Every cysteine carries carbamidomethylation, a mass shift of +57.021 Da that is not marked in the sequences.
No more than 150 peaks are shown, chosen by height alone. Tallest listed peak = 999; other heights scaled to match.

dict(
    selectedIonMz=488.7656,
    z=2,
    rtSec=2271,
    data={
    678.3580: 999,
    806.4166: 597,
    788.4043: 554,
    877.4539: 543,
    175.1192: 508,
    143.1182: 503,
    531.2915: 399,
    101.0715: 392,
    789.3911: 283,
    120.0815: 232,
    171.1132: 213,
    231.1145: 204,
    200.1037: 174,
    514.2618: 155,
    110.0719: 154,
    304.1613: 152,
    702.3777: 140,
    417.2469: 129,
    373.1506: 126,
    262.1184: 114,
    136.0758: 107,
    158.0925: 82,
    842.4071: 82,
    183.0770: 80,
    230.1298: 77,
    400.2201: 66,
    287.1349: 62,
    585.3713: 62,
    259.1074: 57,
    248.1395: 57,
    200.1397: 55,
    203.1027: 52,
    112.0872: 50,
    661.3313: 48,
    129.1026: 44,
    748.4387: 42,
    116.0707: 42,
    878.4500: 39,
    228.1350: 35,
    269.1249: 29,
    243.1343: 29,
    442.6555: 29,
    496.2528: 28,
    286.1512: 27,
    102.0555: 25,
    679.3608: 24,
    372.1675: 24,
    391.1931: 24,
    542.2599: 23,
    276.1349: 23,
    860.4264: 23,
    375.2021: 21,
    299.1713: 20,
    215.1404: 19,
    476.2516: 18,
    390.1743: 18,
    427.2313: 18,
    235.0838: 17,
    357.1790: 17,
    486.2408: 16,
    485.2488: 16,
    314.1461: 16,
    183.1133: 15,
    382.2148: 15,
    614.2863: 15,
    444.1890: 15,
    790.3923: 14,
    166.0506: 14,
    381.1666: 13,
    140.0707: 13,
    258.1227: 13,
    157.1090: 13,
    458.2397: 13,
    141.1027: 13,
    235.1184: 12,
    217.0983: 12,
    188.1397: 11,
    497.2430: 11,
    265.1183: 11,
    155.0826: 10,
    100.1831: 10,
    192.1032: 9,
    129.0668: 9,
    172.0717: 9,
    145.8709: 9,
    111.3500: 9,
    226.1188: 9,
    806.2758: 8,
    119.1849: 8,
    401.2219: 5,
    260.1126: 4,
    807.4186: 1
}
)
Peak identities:
  175.1192 y1
  304.1613 y2
  417.2469 y3
  531.2915 y4
  678.3580 y5
  806.4166 y6
  877.4539 y7
  171.1132 b2
  299.1713 b3
  157.1090 y1-H2O
  158.0925 y1-NH3
  286.1512 y2-H2O
  287.1349 y2-NH3
  400.2201 y3-NH3
  514.2618 y4-NH3
  661.3313 y5-NH3
  788.4043 y6-H2O
  789.3911 y6-NH3
  860.4264 y7-NH3
  143.1182 a2
  200.1037 int(AQ)
  200.1397 int(NL-CO)
  215.1404 int(LE-CO)
  228.1350 int(NL)
  243.1343 int(LE)
  248.1395 int(QF-CO)
  262.1184 int(FN)
  276.1349 int(QF)
  357.1790 int(NLE)
  375.2021 int(FNL)
  101.0715 immonium Q
  102.0555 immonium E
  112.0872 immonium R-NH3
  120.0815 immonium F
  401.2219 y3-NH3 isotope
  679.3608 y5 isotope
  790.3923 y6-NH3 isotope
  807.4186 y6 isotope
  878.4500 y7 isotope
Putative IDs:
1. VAQFNLER (prob. 99%)
Mods: none | Chemical formula: C43H69N13O13 | Monoisotopic mass: 975.5138 Da | Precursor mass error: +2.9 ppm | Backbone bonds with an ion: 7 of 7 | Source protein: Solute-binding protein family 5 domain-containing protein (HMPREF9195_01701, A0AA87NNS8) | Location: 520-527 | Order not fixed by the main ion series: none

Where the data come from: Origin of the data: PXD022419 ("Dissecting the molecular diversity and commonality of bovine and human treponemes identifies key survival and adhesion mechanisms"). Conditions of this sample: material: cell pellet. Proteins were cut into peptides with trypsin. Instrument: Q Exactive.